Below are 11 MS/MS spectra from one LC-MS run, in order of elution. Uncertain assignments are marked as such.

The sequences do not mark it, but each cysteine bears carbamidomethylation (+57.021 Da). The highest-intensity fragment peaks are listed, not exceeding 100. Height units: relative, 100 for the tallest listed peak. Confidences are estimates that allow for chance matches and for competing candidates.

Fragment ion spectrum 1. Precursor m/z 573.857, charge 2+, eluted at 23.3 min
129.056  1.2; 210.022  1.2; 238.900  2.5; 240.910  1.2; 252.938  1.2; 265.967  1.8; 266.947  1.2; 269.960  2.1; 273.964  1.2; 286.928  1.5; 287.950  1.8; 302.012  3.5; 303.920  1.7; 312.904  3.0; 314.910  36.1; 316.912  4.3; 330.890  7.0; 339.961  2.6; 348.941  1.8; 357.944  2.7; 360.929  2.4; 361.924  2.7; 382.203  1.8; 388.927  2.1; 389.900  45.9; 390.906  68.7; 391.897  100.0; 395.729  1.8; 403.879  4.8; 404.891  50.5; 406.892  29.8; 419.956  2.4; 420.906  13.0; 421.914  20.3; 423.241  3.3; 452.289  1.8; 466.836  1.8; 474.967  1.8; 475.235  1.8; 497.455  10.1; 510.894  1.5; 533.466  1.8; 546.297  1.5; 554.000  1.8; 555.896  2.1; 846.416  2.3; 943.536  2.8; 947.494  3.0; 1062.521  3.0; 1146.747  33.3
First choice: not identified
Observed mass: 1145.699 Da

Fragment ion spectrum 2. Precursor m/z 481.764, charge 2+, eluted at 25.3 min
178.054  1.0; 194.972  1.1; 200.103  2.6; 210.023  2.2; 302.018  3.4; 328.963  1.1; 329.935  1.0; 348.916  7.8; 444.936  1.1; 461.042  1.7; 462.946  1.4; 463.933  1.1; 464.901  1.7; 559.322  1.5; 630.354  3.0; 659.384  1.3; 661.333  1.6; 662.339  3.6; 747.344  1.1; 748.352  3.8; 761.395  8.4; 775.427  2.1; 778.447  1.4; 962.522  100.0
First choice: no confident match
Observed mass: 961.513 Da

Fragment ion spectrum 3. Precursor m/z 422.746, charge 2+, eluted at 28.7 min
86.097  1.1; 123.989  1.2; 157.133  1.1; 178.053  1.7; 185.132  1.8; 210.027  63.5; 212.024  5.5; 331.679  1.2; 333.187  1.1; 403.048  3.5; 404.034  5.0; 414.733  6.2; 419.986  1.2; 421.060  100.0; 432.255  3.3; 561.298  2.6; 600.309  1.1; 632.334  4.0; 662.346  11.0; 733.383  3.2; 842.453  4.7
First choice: VLAIDASR
Est. probability: 75%
Observed mass: 843.477 Da
Ions assigned:
86.097	imm. L/I
333.187	y3
561.298	y5
632.334	y6

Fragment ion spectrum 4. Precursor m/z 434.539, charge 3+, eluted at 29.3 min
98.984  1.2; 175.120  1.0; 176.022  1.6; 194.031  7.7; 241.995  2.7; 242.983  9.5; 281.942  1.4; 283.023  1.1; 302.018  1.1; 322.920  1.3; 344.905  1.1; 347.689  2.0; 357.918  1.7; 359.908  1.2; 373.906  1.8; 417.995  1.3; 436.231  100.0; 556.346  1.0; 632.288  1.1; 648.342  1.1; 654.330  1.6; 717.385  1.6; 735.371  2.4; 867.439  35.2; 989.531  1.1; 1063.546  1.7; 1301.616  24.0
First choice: none found
Observed mass: 1300.595 Da

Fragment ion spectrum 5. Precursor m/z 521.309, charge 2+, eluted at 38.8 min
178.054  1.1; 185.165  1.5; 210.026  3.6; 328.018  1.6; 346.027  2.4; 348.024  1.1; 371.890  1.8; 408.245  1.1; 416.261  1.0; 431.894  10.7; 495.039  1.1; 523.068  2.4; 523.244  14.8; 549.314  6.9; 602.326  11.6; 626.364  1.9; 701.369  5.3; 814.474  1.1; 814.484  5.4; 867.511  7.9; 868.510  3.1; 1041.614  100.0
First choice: ARLVADQIR
Est. probability: 80%
Observed mass: 1040.603 Da
Ions assigned:
416.261	y3
602.326	y5
626.364	b6
814.474	y7
867.511	b8
868.510	b8 iso1
1041.614	prec

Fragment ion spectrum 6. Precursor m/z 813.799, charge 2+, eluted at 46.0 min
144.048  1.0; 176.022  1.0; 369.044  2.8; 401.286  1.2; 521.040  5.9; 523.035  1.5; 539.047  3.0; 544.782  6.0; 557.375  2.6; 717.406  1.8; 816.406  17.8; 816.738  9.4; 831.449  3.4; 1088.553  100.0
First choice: unidentified
Observed mass: 1625.583 Da

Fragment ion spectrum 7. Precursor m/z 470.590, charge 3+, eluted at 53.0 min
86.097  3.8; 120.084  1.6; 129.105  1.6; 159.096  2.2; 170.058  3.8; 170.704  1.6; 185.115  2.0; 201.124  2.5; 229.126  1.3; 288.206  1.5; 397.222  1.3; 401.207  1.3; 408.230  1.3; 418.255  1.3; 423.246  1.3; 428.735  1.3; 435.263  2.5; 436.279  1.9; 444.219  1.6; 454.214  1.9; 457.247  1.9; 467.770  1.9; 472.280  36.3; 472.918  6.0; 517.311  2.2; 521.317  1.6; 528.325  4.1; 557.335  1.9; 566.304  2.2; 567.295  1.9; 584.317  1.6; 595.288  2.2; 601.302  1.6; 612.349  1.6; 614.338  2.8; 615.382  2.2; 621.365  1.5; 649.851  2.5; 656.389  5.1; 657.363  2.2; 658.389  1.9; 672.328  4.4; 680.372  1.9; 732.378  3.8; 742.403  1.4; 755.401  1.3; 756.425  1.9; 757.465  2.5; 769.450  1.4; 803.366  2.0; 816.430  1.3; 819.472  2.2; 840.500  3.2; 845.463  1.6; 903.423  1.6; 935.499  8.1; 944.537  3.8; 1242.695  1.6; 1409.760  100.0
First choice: none found
Observed mass: 1408.748 Da

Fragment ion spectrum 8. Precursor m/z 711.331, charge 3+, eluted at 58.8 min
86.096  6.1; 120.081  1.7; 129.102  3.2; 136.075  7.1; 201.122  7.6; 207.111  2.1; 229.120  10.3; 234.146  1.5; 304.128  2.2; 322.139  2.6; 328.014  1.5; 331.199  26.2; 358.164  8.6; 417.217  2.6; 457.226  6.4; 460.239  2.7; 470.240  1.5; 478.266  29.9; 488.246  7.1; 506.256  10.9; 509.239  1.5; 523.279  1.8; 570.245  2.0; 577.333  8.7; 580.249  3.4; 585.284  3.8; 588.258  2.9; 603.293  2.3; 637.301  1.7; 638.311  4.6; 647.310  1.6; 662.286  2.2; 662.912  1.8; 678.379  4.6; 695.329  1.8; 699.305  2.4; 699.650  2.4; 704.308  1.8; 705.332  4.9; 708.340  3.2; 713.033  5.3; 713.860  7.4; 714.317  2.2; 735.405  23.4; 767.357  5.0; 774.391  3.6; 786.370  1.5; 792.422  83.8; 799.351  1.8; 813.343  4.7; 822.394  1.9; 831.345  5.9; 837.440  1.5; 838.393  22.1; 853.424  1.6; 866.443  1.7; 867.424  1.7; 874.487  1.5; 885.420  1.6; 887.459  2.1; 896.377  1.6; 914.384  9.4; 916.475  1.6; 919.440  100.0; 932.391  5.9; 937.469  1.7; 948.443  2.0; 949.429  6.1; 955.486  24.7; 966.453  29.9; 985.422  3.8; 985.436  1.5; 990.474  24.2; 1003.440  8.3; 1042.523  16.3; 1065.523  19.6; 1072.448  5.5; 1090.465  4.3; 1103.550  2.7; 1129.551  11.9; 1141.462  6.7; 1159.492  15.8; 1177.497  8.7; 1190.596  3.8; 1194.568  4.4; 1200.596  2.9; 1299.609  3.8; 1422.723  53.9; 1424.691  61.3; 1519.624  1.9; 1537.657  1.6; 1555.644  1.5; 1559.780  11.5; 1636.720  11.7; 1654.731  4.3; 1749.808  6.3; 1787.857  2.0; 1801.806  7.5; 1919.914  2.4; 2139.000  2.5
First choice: unidentified
Observed mass: 2130.971 Da
Some peaks fit a peptide that may have been co-isolated: DLEVQAEDGTFAK, charge 2, m/z 711.84; its peaks: b2 229.120, b3 358.164, b4 457.226, b5 585.284, y6 638.311, y7 767.357, y8 838.393, y9 966.453, y10 1065.523, y11 1194.568

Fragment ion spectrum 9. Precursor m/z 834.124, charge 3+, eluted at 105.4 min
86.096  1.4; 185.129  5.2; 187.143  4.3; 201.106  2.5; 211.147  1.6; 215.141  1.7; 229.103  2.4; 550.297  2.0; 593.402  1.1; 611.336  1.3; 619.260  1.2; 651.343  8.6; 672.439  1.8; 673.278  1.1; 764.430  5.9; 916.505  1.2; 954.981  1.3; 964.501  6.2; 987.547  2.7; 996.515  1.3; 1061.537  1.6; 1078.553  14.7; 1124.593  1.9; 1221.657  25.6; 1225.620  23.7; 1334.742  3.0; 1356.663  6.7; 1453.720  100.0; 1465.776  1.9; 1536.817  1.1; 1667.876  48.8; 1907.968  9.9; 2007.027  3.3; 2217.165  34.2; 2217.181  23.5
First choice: IAVPLVGQDAAMLPH[Oxidation]AEDLLALAR
Est. probability: 75%
Observed mass: 2499.350 Da
Ions assigned:
86.096	imm. L/I
185.129	b2
593.402	b6
611.336	y11^2
1221.657	y11
1334.742	y12
1465.776	y13
1536.817	y14
1907.968	y18
2007.027	y19
2217.165	y21

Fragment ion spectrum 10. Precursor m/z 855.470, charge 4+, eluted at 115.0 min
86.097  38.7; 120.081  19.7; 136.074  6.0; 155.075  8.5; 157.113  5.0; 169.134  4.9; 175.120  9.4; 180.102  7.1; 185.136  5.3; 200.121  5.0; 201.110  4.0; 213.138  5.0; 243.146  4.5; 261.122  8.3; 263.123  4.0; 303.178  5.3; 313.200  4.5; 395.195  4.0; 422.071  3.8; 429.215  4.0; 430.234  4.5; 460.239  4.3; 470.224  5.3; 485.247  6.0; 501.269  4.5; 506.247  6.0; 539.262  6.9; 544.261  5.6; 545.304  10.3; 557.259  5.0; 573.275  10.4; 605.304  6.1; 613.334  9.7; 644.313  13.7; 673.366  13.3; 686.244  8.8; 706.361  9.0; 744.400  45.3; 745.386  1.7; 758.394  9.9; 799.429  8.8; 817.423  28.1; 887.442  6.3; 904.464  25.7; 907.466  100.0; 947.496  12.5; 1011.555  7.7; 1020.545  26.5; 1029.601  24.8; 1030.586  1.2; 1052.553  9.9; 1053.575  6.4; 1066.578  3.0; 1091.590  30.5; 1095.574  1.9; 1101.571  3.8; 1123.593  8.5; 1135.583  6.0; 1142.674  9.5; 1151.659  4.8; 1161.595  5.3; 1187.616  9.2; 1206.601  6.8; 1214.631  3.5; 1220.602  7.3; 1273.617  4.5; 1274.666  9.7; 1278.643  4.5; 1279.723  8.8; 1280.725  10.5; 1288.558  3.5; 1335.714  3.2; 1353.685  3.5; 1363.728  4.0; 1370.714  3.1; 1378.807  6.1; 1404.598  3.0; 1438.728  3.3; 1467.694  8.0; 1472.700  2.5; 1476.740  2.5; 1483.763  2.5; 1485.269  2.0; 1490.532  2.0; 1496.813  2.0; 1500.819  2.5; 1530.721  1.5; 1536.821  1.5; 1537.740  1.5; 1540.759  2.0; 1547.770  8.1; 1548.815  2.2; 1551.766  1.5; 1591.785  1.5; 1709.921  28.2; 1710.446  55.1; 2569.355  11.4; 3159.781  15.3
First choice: unidentified
Observed mass: 3417.851 Da

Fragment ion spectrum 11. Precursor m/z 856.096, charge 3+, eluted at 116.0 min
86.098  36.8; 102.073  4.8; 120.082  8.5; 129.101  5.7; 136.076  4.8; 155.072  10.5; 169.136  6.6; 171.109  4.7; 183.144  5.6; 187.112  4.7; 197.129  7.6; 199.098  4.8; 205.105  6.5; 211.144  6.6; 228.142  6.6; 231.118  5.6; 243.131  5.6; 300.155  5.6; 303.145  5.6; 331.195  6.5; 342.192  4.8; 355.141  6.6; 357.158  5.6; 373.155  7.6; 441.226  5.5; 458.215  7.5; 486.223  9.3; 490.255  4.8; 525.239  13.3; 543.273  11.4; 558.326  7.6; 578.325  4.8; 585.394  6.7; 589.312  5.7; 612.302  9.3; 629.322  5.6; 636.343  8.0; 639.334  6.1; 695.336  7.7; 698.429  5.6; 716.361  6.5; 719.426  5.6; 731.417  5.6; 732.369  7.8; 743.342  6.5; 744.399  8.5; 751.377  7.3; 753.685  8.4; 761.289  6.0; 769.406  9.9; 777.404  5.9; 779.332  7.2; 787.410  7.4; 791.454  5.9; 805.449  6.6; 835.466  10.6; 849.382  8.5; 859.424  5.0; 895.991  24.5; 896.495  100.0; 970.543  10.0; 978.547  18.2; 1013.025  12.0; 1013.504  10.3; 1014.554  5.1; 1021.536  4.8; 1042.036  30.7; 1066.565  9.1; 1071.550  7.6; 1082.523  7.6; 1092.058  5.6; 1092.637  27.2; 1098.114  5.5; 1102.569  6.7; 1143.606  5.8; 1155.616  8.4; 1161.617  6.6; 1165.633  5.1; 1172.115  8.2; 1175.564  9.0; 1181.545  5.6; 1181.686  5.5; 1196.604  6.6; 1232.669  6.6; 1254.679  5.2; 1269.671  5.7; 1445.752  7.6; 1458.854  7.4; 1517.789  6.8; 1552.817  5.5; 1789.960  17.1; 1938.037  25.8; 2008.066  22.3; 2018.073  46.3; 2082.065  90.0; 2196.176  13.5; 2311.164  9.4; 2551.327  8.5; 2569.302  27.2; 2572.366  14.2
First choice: unknown
Observed mass: 2565.266 Da

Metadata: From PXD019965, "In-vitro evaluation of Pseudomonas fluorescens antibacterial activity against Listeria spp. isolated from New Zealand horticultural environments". The sample is from Pseudomonas fluorescens. The sample: material: cells; medium: BHI broth; time: 24 h growth; extract: whole-cell lysate, tryptic digest. Digest: trypsin. For these measurements the instrument was TripleTOF 6600.